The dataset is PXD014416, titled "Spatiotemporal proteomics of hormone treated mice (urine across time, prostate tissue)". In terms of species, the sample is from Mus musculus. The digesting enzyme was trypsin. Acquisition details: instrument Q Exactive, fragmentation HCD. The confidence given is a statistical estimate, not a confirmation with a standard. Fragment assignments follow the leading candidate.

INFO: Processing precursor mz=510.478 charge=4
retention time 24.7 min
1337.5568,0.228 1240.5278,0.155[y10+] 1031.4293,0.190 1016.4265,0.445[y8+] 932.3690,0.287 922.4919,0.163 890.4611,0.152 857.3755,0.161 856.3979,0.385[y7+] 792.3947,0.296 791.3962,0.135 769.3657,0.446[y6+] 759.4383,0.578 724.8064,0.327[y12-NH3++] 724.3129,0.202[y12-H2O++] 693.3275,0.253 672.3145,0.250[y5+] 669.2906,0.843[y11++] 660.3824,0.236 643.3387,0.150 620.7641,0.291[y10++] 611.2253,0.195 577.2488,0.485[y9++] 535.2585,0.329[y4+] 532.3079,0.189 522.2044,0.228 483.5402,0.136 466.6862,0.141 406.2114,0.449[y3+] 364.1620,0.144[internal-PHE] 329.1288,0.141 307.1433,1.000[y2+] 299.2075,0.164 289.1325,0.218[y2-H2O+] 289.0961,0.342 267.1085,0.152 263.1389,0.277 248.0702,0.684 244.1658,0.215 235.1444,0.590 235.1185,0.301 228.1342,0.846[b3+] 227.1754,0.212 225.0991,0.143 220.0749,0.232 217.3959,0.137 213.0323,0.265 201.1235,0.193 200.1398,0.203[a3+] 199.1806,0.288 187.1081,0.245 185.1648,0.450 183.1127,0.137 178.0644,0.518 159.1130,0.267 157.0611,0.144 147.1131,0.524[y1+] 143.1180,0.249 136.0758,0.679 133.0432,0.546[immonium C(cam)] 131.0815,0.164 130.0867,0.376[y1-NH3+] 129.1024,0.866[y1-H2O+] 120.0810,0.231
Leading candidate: GGLVSC[Carbamidomethyl]QPSHC[Carbamidomethyl]SPHEVC[Carbamidomethyl]K
Conf.: 99%
Mods: carbamidomethylation on C6, carbamidomethylation on C11 and carbamidomethylation on C17
Theoretical neutral mass: 2037.8819 Da
Matched intensity: 46%
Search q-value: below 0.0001